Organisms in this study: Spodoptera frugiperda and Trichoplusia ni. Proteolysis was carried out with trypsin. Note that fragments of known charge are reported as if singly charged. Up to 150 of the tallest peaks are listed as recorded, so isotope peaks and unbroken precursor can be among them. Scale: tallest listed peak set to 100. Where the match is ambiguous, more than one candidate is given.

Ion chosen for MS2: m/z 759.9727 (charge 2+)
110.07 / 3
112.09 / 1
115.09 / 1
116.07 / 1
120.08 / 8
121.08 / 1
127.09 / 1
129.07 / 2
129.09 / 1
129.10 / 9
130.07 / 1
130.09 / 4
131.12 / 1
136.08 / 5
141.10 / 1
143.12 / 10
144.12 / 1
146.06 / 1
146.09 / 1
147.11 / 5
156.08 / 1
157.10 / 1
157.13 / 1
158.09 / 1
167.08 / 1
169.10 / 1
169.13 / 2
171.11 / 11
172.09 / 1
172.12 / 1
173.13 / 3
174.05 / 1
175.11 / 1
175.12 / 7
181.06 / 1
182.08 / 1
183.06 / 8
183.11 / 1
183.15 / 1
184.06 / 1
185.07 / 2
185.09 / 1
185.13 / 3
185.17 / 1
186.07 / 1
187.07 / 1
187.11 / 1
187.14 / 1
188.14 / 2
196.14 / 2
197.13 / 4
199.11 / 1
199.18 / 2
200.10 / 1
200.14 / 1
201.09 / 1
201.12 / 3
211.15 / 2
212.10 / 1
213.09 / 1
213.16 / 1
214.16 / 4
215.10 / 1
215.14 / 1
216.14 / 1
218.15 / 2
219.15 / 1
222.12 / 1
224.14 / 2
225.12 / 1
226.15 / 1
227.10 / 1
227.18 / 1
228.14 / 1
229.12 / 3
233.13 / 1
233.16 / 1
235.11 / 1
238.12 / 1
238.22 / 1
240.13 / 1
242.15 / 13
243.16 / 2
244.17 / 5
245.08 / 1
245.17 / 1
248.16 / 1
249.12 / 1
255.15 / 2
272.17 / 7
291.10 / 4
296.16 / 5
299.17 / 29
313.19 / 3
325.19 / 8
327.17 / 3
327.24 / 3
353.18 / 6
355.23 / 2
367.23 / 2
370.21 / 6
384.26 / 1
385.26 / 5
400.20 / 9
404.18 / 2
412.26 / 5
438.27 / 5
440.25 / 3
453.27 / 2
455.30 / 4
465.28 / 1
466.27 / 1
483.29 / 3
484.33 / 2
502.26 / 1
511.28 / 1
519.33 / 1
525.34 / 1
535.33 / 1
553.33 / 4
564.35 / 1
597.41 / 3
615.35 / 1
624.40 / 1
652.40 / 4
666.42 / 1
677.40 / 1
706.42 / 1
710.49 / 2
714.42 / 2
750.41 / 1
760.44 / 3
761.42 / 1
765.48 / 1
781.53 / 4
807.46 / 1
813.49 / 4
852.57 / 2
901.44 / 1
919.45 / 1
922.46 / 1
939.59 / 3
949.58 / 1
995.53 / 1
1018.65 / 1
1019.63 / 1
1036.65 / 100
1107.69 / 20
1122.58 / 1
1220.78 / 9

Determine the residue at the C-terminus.
Arginine (R).

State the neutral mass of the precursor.
1517.931 Da, i.e. (m/z − 1.00728) × 2.

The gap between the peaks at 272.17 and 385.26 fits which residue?
Delta = 113.09; match: leucine or isoleucine (L/I) (residue mass 113.08).

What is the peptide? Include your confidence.
GLQLAPSAALLVLPR
Match probability: 0.99

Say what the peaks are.
175.12 (y1), 272.17 (y2), 385.26 (y3), 484.33 (y4), 597.41 (y5), 710.49 (y6), 781.53 (y7), 852.57 (y8), 939.59 (y9), 1036.65 (y10), 1107.69 (y11), 1220.78 (y12), 171.11 (b2), 299.17 (b3), 412.26 (b4), 483.29 (b5), 158.09 (y1-NH3), 255.15 (y2-NH3), 1018.65 (y10-H2O), 1019.63 (y10-NH3), 465.28 (b5-H2O), 466.27 (b5-NH3), 143.12 (a2), 384.26 (a4), 455.30 (a5), 141.10 (internal-AP-CO), 157.10 (internal-PS-CO), 157.13 (internal-LA-CO), 167.08 (internal-PS-H2O), 169.10 (internal-AP), 183.15 (internal-LP-CO), 185.09 (internal-PS), 185.13 (internal-LA), 185.17 (internal-LV-CO), 199.18 (internal-LL-CO), 211.15 (internal-LP), 213.16 (internal-LV), 214.16 (internal-LQ-CO), 227.18 (internal-LL), 242.15 (internal-LQ), 313.19 (internal-QLA), 327.17 (internal-APSA), 355.23 (internal-LQL), 440.25 (internal-PSAAL), 553.33 (internal-PSAALL), 112.09 (imm(R-NH3)), 144.12 (a2 isotope), 172.12 (b2 isotope), 243.16 (internal-LQ isotope)

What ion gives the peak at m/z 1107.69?
That peak, m/z 1107.69, is y11: the last 11 residues (APSAALLVLPR), charge 1+.

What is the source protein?
UBX domain-containing protein 4 (SFRICE_017521, A0A2H1VI68, Spodoptera frugiperda), residues 484 to 498 (other genes whose proteins hold it: 2).